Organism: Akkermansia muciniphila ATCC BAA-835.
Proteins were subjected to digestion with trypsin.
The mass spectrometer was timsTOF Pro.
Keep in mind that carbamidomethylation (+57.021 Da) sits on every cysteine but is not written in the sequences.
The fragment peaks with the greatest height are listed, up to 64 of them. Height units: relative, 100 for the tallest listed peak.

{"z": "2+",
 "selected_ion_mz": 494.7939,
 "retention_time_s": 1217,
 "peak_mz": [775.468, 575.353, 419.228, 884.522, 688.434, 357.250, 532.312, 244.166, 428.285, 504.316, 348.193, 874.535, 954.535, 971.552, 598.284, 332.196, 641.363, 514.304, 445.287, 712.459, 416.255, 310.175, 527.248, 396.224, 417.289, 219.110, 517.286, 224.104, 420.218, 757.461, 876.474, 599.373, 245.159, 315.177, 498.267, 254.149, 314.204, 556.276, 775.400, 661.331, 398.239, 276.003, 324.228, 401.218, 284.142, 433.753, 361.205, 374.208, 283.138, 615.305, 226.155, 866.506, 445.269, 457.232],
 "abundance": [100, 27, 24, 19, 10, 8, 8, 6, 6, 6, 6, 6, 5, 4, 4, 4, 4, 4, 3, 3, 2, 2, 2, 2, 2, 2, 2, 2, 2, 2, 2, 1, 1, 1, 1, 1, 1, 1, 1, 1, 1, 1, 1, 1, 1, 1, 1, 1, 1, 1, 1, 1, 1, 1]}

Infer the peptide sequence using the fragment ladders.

A precursor at m/z 494.7939 with charge 2+ means a neutral mass of 987.573 Da.

y series from the C-terminal end, starting value H2O + H+ (19.018):
y2 244.166: +225.148 = a gap that fits K + P (order open)
y3 357.250: +113.084 = L/I
y4 428.285: +71.035 = A
y5 575.353: +147.068 = F
y6 688.434: +113.081 = L/I
y7 775.468: +87.034 = S
y8 874.535: +99.067 = V
The last y ion falls 114.05 short of MH+, which corresponds to N

These steps get as far as NVSLFAL<gap 225.148>, leaving the gaps open. L stands for leucine or isoleucine, which have the same mass.

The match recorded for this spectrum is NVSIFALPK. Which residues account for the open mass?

PK accounts for the 225.148 gap (calc. 225.148).
The whole peptide comes to 987.575 Da, against 987.573 measured.

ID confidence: 0.99
Fragment annotation:
* 219.110 = internal-FA
* 226.155 = y2-H2O
* 244.166 = y2
* 283.138 = b3-H2O
* 332.196 = internal-IFA
* 348.193 = internal-SIF
* 357.250 = y3
* 396.224 = b4-H2O
* 419.228 = internal-SIFA
* 428.285 = y4
* 575.353 = y5
* 615.305 = b6-NH3
* 688.434 = y6
* 757.461 = y7-H2O
* 775.468 = y7
* 874.535 = y8